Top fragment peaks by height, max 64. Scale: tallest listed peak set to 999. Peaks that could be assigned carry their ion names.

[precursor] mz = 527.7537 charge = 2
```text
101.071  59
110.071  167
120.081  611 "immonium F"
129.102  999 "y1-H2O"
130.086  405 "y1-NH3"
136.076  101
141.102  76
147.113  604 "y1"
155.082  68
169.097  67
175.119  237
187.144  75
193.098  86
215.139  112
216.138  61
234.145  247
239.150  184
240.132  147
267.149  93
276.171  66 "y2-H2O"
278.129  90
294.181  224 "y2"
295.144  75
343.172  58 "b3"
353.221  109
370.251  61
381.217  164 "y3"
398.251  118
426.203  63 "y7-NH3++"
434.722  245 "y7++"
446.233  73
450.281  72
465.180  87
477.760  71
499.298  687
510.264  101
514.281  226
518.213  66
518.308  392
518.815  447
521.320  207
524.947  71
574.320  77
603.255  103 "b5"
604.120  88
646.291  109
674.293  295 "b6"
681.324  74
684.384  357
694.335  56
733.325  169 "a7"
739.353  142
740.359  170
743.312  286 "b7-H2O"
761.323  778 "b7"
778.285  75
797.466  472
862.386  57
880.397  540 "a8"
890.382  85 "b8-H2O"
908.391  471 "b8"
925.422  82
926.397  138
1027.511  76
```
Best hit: ADREMASFK
Confidence: very high
Close rivals: none found
Molecular formula: C44H71N13O15S | Calculated monoisotopic mass: 1053.4913 Da | Precursor mass error: +1.4 ppm | Intensity explained: 48% | Bonds covered: 6 of 8 | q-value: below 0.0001 | Protein match: HlyD family efflux transporter periplasmic adaptor subunit (Amuc_0694, B2UPZ6) | Position in protein: 264-272 | Taxon: Akkermansia muciniphila | Order taken from the database: A1-D2, E4-M5

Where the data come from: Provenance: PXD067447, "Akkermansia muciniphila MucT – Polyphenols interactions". Organism: Akkermansia muciniphila ATCC BAA-835. Recorded for this sample: strain: MucT (ATCC BAA-835); material: cells; medium: basal medium; treatment: vehicle control; time: 12 h. Proteolysis was carried out with trypsin. MS/MS on Orbitrap Exploris 480, fragmentation by HCD.